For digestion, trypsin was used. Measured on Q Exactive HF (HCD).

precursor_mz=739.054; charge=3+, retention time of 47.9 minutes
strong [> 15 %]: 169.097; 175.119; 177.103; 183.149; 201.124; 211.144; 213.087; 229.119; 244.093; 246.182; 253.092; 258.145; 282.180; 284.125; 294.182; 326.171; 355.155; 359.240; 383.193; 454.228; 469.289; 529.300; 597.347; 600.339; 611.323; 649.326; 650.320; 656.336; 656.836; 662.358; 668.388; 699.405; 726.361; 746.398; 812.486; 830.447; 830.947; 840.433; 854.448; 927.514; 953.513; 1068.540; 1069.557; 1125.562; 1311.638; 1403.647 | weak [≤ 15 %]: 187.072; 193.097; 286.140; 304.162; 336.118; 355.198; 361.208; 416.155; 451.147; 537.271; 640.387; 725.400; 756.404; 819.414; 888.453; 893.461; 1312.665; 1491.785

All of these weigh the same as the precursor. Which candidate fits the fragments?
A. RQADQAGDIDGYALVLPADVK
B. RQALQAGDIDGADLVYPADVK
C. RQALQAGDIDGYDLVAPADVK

The answer is C, RQALQAGDIDGYDLVAPADVK.

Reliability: almost certain, 99%
Fragment annotation: int AGD (244.093); y(2) (246.182); int PAD (284.125); int GDI (286.140); int DGY (336.118); y(3) (361.208); int PADV (383.193); int DGYD (451.147); b(4) (469.289); y(5) (529.300); y(10)-NH3^2 (537.271); b(5) (597.347); y(6) (600.339); a(6) (640.387); b(6) (668.388); y(7) (699.405); b(7) (725.400); y(8) (812.486); b(8) (840.433); y(9) (927.514); b(9) (953.513); b(10) (1068.540); b(11) (1125.562); b(13) (1403.647)